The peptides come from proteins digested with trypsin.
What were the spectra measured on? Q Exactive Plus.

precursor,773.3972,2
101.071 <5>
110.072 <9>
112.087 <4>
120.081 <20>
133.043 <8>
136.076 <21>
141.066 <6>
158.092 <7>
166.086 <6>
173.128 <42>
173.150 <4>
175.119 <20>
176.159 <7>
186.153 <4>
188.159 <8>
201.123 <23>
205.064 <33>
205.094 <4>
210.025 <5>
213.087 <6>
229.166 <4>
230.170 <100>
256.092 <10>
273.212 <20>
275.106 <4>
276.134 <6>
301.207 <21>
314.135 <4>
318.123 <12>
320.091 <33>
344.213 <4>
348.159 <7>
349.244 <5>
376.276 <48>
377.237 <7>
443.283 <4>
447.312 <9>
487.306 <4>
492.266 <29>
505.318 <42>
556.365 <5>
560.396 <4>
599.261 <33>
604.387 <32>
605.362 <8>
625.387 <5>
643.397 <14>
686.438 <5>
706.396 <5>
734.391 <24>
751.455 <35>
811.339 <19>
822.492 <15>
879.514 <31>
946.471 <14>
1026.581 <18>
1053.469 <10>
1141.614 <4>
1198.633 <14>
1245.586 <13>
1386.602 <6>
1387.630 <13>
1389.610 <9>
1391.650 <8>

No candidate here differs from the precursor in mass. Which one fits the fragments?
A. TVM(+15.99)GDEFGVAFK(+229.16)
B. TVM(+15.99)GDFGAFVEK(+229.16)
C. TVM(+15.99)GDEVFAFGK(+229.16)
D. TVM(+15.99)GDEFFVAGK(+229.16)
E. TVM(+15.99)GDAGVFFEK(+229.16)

Choice B (TVM(+15.99)GDFGAFVEK(+229.16)). Counting the matched b and y ions gives 6 for A, 11 for B, 6 for C, 6 for D and 7 for E.

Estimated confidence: almost certain
Peak annotations:
y1: 376.276
y2: 505.318
y3: 604.387
y4: 751.455
y5: 822.492
y6: 879.514
y7: 1026.581
y8: 1141.614
y9: 1198.633
b2: 201.123
b3: 348.159
y2-H2O: 487.306
a2: 173.128
int. FGA: 276.134
int. M(+15.99)GD: 320.091
imm(F): 120.081
tag ion: 230.170